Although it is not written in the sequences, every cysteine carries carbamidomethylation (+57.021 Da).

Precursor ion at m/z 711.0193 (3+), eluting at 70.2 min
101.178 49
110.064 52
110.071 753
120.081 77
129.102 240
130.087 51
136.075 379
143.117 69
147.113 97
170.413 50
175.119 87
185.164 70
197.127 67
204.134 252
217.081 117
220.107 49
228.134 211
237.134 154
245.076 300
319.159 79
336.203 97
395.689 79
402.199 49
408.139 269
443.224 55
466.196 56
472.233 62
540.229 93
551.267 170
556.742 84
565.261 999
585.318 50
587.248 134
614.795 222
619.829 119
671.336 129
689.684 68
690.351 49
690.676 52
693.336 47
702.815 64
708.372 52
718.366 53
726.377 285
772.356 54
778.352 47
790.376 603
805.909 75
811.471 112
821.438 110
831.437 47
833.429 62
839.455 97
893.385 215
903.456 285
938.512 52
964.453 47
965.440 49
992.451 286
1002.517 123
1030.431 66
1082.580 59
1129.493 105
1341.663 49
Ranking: {"DEYLKEDVHVLPVQM[+15.9949]N[+0.9840]GK": 0.99}
Calculated mass: 2130.0303 Da
Precursor error: +2.7 ppm
Share of listed intensity explained: 79%
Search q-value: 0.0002
Measured neutral mass: 2130.036 Da
Explained peaks:
  110.071 Imm-H
  129.102 y(1)-H2O
  130.087 y(1)-NH3
  136.075 Imm-Y
  147.113 y(1)
  197.127 internal-PV
  204.134 y(2)
  217.081 a(2)
  228.134 internal-VQ
  237.134 internal-VH
  245.076 b(2)
  319.159 y(3)
  336.203 internal-VHV
  395.689 y(7)++
  402.199 y(4)-CH4SO
  408.139 b(3)
  466.196 y(4)
  556.742 b(9)-NH3++
  565.261 b(9)++
  587.248 internal-PVQM[+15.9949]N[+0.9840]
  614.795 b(10)++
  619.829 y(11)++
  671.336 b(11)++
  689.684 precursor-CH4SO+++
  726.377 y(7)-CH4SO
  778.352 b(6)
  790.376 y(7)
  805.909 y(14)++
  833.429 b(14)++
  839.455 y(8)-CH4SO
  893.385 b(7)
  903.456 y(8)
  964.453 b(16)++
  992.451 b(8)
  1002.517 y(9)
  1341.663 b(11)

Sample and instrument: The biological source of the sample is Marchantia polymorpha. For digestion, trypsin was used. Precursors were fragmented using HCD; instrument: Q Exactive Plus.